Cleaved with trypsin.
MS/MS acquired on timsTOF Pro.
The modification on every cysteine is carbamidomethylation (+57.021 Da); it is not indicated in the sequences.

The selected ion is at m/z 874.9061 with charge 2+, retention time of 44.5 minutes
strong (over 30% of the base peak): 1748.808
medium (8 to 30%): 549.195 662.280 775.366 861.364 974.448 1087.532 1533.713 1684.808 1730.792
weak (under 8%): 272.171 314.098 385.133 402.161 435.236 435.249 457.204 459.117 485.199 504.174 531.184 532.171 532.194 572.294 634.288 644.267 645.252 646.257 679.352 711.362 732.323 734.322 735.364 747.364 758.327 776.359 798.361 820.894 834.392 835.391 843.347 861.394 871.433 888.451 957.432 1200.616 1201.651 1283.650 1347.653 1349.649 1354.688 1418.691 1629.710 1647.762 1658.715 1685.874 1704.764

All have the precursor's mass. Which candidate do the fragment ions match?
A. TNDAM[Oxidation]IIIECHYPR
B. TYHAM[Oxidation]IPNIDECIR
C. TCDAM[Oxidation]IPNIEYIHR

Which one? A, TNDAM[Oxidation]IIIECHYPR.

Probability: 99%
Interpreted peaks: y2 +PR = 272.171; y3 +Y = 435.236; y4 +H = 572.294; y5 +C = 732.323; y6 +E = 861.364; y7 +I = 974.448; y8 +I = 1087.532; y9 +I = 1200.616; y10 +M[Oxidation] = 1347.653; y11 +A = 1418.691; y12 +D = 1533.713; y13 +N = 1647.762; b4 = 402.161; b5 +M[Oxidation] = 549.195; b6 +I = 662.280; b7 +I = 775.366; b8 +I = 888.451; y6-H2O = 843.347; y7-NH3 = 957.432; y10-CH4SO = 1283.650; y11-CH4SO = 1354.688; b3-NH3 = 314.098; b4-NH3 = 385.133; b5-CH4SO = 485.199; b5-H2O = 531.184; b5-NH3 = 532.171; b6-H2O = 644.267; b6-NH3 = 645.252; b7-CH4SO = 711.362; a6 = 634.288; a7 = 747.364; parent = 1748.808